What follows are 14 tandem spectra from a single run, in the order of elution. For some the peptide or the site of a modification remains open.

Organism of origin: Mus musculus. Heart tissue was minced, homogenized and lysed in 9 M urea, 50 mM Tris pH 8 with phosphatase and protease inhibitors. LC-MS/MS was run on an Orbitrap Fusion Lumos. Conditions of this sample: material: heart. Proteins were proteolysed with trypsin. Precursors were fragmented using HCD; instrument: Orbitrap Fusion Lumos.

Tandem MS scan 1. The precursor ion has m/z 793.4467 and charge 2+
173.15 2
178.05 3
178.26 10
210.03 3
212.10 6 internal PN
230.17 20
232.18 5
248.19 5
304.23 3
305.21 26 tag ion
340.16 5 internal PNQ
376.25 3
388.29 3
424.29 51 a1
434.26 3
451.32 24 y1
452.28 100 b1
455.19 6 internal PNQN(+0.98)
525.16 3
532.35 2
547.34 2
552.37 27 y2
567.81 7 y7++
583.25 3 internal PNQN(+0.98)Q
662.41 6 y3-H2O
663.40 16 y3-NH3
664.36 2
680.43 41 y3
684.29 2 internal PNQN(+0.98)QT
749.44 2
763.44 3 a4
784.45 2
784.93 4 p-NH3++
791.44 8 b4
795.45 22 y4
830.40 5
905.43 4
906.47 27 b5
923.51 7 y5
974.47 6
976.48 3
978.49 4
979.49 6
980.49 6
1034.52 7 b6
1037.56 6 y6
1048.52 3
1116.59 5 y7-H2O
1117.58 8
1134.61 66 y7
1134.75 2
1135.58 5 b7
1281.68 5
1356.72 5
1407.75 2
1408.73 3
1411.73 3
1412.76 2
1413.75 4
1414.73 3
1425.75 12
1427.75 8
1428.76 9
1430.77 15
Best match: (+304.21)-FPNQN(+0.98)QTK(+304.21)
Match probability: 99%
Modified residues: a TMTpro tag on the N-terminus, deamidation on N5 and a TMTpro tag on K8 | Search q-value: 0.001 | Order not fixed by the main ion series: none

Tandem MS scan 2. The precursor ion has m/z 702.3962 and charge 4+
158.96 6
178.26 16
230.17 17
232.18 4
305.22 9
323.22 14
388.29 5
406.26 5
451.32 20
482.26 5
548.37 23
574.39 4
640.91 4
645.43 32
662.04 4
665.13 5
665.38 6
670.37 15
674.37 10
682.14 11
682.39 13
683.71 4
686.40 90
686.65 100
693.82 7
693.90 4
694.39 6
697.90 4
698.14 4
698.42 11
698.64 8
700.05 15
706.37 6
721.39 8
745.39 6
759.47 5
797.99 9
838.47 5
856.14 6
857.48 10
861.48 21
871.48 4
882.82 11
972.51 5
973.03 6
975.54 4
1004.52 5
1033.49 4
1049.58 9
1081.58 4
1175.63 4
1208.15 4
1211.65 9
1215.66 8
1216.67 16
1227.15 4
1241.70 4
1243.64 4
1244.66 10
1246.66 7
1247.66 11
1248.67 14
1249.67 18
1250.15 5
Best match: none found

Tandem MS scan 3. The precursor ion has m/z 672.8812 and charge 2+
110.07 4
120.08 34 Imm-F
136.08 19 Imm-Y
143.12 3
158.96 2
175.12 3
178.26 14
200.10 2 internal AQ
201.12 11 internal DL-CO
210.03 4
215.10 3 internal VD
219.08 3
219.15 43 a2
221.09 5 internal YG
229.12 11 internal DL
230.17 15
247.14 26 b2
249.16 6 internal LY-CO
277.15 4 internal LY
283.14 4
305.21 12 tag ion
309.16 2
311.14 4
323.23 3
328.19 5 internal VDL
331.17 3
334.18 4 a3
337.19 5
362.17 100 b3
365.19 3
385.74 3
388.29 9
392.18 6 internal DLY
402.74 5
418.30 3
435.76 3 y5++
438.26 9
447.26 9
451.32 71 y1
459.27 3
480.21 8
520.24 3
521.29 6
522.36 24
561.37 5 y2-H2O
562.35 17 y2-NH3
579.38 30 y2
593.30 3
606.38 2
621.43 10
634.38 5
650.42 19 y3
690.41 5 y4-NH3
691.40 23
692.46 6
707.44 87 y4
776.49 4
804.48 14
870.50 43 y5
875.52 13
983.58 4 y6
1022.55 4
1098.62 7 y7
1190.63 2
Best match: FVDLYGAQK(+304.21)
Match probability: 99%
Modified residues: a TMTpro tag on K9 | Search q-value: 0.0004 | Order not fixed by the main ion series: F1-V2

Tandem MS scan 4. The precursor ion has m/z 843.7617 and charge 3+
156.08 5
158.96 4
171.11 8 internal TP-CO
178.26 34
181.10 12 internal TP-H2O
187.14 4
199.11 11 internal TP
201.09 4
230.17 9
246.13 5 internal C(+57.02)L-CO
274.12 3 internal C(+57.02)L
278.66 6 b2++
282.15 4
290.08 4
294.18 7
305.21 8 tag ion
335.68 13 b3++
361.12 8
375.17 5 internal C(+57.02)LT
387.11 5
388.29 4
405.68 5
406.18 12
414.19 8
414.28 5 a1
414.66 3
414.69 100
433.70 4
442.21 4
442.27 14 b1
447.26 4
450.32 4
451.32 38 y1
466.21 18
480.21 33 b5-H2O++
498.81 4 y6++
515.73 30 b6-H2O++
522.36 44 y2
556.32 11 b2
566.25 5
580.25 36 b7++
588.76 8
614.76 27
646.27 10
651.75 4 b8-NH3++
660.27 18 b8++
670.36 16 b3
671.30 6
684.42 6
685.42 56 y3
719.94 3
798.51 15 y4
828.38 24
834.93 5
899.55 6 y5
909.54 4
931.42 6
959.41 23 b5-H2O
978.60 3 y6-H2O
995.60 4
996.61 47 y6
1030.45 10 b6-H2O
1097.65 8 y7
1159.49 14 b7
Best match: (+304.21)-HNNC(+57.02)M(+15.99)AE(-18.01)C(+57.02)LTPTIYAK(+304.21)
Match probability: 35%

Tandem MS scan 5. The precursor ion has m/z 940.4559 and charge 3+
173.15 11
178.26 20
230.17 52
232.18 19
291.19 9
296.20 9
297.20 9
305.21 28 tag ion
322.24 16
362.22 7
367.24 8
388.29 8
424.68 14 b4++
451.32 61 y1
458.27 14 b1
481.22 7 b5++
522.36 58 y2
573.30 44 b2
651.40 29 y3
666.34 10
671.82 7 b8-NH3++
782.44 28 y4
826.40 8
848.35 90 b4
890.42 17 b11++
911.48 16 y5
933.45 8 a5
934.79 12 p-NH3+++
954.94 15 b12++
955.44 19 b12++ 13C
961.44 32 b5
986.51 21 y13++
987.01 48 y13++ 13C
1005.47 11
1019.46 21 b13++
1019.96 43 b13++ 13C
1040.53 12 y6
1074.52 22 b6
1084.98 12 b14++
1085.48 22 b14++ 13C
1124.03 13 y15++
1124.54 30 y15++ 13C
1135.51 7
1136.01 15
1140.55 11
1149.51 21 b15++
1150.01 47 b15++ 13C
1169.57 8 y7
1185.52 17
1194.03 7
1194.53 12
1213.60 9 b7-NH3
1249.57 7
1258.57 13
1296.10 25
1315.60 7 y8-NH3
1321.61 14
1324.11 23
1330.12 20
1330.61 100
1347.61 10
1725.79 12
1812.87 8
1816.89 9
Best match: (+304.21)-H(+15.99)DC(+57.02)DLLREQYEEEMEAK(+304.21)
Match probability: 90%
Modified residues: a TMTpro tag on the N-terminus, oxidation on H1, carbamidomethylation on C3 and a TMTpro tag on K17 | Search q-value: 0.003 | Order not fixed by the main ion series: C3-D4, R7-Y10

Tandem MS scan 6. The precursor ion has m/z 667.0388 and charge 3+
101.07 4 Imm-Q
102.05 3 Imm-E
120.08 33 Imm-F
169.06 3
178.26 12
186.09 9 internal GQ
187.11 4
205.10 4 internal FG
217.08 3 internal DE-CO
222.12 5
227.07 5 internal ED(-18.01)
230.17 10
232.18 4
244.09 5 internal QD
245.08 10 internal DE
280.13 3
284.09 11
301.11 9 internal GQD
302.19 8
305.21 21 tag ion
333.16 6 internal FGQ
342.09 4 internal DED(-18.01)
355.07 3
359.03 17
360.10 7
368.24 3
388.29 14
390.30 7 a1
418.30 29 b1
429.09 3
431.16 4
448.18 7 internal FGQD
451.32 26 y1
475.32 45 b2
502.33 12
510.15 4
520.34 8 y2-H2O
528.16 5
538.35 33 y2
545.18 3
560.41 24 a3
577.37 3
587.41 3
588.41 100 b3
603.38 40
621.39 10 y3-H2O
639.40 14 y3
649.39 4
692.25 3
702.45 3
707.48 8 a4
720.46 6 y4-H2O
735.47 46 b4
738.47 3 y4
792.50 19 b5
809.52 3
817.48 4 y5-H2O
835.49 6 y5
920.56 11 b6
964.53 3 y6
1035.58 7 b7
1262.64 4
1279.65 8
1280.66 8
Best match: (+304.21)-IGIFGQDED(-18.01)VTSK(+304.21)
Match probability: 30%
Could also be: (+304.21)-IGIFGQDEDVT(-18.01)SK(+304.21), 25%; (+304.21)-IGIFGQDEDVTS(-18.01)K(+304.21), 10%
These differ only in where the modification sits.

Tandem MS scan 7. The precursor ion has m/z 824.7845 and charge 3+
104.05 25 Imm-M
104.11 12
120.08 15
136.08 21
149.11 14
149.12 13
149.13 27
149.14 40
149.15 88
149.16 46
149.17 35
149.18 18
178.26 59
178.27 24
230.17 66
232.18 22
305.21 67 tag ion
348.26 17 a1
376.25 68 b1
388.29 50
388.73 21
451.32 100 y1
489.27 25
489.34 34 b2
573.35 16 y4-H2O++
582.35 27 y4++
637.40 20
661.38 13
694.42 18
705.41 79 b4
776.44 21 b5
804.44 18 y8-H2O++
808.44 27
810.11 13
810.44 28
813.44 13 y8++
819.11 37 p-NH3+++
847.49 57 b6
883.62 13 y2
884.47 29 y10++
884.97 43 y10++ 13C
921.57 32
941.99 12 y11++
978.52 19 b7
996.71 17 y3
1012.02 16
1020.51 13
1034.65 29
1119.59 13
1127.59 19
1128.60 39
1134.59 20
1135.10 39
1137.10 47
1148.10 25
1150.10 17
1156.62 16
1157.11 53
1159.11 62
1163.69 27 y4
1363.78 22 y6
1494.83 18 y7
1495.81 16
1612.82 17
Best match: (+304.21)-AITDAAMMAEELK(+304.21)K(+304.21) plus a calcium ion in place of two protons (+37.947 Da), site not determined
Match probability: 90%

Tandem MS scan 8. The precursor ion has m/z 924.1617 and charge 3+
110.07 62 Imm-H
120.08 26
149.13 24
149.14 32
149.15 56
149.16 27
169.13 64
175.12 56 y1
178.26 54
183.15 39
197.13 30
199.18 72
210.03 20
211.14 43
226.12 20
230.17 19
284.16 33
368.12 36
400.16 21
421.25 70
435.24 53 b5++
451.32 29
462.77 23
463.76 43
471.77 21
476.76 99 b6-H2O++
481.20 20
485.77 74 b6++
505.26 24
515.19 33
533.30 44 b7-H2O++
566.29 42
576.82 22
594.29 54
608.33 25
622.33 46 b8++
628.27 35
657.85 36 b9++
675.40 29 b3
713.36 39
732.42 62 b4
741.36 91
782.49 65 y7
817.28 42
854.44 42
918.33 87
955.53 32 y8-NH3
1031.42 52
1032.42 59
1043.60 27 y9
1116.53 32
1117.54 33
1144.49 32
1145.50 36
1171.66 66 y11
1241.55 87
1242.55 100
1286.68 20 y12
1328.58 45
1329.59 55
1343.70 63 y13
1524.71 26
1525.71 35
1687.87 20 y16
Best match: (+304.21)-QIEGHTIC(+57.02)ALGDGAAW(+3.99)PVQGLIR
Match probability: 90%
Modified residues: a TMTpro tag on the N-terminus, carbamidomethylation on C8 and oxidation to kynurenine on W16 | Order not fixed by the main ion series: Q1-E3, G13-A14, A15-W16, P17-I22

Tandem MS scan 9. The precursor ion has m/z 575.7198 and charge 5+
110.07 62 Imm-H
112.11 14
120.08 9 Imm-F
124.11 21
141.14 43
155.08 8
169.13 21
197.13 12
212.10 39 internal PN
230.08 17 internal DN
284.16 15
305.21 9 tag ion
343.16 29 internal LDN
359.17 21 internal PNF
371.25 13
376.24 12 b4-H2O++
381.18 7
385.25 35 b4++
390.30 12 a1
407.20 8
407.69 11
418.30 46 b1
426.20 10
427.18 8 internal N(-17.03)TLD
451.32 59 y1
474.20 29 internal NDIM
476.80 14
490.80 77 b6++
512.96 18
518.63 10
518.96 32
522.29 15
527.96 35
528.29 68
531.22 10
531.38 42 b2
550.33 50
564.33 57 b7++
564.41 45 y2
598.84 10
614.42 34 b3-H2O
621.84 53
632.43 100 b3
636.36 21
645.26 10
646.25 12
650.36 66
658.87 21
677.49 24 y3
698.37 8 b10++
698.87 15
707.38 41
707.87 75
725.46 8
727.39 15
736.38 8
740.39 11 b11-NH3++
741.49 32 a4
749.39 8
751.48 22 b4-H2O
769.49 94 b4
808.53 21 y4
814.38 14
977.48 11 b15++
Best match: (+304.21)-IITHPNFNGN(-17.03)TLDNDIMLIK(+304.21)
Match probability: 30%
Could also be: (+304.21)-IITHPNFN(-17.03)GNTLDNDIMLIK(+304.21), 30%; (+304.21)-IITHPNFNGNTLDN(-17.03)DIMLIK(+304.21), 10%
These differ only in where the modification sits.

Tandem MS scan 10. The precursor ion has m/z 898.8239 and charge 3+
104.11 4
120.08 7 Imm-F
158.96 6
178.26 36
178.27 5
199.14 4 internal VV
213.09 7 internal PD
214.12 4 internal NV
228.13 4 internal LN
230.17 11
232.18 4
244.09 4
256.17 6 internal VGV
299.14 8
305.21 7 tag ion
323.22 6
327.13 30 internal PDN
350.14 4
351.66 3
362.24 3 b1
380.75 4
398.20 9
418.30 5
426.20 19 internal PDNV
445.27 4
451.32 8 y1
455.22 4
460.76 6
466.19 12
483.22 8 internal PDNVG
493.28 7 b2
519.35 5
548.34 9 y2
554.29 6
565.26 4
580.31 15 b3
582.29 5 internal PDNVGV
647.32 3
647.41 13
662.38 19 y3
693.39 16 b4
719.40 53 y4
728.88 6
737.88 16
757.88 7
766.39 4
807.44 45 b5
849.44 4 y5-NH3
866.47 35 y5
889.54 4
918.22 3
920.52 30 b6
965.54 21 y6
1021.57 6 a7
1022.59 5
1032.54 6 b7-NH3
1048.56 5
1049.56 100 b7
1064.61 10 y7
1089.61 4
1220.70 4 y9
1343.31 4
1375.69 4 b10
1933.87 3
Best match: (+304.21)-GMSLNLEPDNVGVVVFGND(-18.01)K(+304.21)
Match probability: 90%
Modified residues: a TMTpro tag on the N-terminus, dehydration on D19 and a TMTpro tag on K20 | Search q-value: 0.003 | Order not fixed by the main ion series: P8-N10, G12-V13

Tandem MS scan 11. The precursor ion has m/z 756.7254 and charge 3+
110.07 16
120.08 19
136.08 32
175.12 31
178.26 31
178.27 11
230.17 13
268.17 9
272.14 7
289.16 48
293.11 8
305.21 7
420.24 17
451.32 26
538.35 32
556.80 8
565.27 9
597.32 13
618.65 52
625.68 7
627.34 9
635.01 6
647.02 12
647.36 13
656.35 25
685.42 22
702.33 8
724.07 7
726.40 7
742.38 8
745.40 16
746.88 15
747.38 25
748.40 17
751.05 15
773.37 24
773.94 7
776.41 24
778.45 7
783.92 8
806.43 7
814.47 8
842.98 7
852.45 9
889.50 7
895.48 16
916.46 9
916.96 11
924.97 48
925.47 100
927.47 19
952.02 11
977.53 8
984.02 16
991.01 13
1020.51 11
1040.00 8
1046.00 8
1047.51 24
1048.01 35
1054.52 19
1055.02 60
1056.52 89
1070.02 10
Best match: none found

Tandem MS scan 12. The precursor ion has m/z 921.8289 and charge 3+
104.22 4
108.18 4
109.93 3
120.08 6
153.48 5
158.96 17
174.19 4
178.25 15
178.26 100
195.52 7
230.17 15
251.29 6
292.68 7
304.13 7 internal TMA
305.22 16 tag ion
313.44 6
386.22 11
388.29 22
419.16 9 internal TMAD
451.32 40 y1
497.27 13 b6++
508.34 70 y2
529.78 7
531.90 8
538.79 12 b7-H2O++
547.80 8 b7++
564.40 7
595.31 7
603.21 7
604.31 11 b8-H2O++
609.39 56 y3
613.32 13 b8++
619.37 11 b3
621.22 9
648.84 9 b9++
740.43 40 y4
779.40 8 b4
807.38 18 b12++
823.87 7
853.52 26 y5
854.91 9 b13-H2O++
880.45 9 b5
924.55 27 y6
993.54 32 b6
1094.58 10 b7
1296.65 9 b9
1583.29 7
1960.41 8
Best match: K(+304.21)ADC(+57.02)TITMADSDLLALMTGK(+304.21)
Match probability: 65%
Could also be: (+304.21)-KADC(+57.02)TITMADSDLLALMTGK(+304.21), 30%
These differ only in where the modification sits.

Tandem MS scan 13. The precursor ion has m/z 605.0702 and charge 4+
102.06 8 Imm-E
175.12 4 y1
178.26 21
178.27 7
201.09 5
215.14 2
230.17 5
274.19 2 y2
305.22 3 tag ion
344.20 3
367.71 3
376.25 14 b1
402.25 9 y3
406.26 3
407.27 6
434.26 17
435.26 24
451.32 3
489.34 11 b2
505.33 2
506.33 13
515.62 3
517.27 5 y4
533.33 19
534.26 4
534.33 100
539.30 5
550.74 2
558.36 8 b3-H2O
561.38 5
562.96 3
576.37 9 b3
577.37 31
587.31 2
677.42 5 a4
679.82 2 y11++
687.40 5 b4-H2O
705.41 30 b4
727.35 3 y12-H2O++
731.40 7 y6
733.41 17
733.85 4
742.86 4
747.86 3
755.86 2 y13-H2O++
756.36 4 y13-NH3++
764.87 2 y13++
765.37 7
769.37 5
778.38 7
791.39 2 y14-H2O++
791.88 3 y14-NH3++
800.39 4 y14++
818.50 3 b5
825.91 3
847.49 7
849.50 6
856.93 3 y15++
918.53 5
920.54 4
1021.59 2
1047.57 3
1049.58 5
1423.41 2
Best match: (+304.21)-ALSEIAGITLPYDTLDQVR plus a calcium ion in place of two protons (+37.947 Da), site not determined
Match probability: 90%

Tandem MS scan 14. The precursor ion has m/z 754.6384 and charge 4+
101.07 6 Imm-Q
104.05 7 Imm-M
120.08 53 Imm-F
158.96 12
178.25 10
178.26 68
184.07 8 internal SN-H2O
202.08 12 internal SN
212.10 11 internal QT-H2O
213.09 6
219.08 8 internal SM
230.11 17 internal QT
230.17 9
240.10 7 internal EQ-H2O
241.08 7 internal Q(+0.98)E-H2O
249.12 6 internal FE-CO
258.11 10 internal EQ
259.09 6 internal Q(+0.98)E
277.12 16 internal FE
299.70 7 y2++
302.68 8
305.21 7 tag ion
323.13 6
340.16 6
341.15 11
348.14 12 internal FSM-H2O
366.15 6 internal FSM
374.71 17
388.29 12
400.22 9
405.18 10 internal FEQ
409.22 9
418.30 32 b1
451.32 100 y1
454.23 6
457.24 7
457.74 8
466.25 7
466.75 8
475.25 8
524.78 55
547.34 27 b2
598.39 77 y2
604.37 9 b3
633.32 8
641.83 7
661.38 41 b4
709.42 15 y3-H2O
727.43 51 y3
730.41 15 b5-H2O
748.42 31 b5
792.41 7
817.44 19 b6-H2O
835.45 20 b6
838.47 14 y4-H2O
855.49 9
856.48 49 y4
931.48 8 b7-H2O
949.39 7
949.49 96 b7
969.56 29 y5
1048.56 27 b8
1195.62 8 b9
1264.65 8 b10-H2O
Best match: (+304.21)-IEGGSSNVFSMFEQTQIQ(+0.98)EFK(+304.21)
Match probability: 95%
Modified residues: a TMTpro tag on the N-terminus, deamidation on Q18 and a TMTpro tag on K21 | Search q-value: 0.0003 | Order not fixed by the main ion series: S10-Q16